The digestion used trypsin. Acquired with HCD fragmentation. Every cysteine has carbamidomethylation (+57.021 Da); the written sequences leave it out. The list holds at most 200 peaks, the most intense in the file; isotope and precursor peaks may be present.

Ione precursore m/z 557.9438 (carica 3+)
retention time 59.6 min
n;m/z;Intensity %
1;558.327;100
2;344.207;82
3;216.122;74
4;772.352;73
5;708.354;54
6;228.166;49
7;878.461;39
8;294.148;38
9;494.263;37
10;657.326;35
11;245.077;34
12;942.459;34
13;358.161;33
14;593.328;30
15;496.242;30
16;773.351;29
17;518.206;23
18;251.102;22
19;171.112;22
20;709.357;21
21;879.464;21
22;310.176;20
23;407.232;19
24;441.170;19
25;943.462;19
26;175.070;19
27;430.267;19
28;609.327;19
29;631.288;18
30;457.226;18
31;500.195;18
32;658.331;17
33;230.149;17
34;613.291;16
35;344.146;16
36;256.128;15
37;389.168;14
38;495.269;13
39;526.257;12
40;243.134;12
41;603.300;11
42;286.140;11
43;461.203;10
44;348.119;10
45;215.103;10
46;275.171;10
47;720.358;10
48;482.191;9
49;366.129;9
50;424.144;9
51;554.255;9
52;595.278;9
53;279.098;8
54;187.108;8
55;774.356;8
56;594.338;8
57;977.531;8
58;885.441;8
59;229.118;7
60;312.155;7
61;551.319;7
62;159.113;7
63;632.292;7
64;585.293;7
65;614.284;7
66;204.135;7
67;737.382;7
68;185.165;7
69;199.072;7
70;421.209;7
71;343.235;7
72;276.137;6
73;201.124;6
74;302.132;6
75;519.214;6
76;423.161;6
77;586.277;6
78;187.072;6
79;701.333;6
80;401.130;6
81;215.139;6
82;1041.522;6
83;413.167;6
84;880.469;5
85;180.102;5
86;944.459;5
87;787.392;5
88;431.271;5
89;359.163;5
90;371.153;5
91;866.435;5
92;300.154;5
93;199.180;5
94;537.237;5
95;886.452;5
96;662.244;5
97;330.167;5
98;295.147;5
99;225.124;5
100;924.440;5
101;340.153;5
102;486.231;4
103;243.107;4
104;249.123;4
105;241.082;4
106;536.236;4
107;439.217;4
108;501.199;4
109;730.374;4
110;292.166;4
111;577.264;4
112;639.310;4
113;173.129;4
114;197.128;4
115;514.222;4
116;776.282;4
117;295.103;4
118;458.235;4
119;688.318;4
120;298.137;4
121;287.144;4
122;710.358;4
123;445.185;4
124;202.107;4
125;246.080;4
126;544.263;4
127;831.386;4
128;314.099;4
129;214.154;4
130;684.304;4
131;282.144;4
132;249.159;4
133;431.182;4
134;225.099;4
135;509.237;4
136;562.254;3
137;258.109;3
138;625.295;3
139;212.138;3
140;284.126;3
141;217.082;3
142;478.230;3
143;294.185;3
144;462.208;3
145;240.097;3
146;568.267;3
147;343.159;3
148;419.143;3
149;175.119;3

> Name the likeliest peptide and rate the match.
SSVDELVGIDYSLM(+15.99)K (0.99)

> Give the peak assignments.
y2 = 294.148; y3 = 407.232; y4 = 494.263; y5 = 657.326; y6 = 772.352; y7 = 885.441; y8 = 942.459; y9 = 1041.522; b2 = 175.070; b4 = 389.168; b5 = 518.206; b6 = 631.288; b7 = 730.374; b8 = 787.392; y2-64 = 230.149; y2-18 = 276.137; y3-64 = 343.235; y4-64 = 430.267; y5-64 = 593.328; y5-18 = 639.310; y6-64 = 708.354; y8-64 = 878.461; y8-18 = 924.440; y9-64 = 977.531; b3-18 = 256.128; b4-18 = 371.153; b5-18 = 500.195; b6-18 = 613.291; a6 = 603.300; int. SVD-18 = 284.126; int. GID = 286.140; int. SVD = 302.132; int. DEL-18 = 340.153; int. VDE = 344.146; int. DYS-18 = 348.119; int. DEL = 358.161; int. DYS = 366.129; int. VDEL = 457.226; int. GID isotope = 287.144; int. DEL isotope = 359.163; y4-64 isotope = 431.271; y4 isotope = 495.269; b5-18 isotope = 501.199; b5 isotope = 519.214; b6 isotope = 632.292; y5 isotope = 658.331; y6-64 isotope = 709.357; y6-64 2nd isotope = 710.358; y6 isotope = 773.351; y6 2nd isotope = 774.356; y8-64 isotope = 879.464; y8-64 2nd isotope = 880.469; y7 isotope = 886.452; y8 isotope = 943.462; y8 2nd isotope = 944.459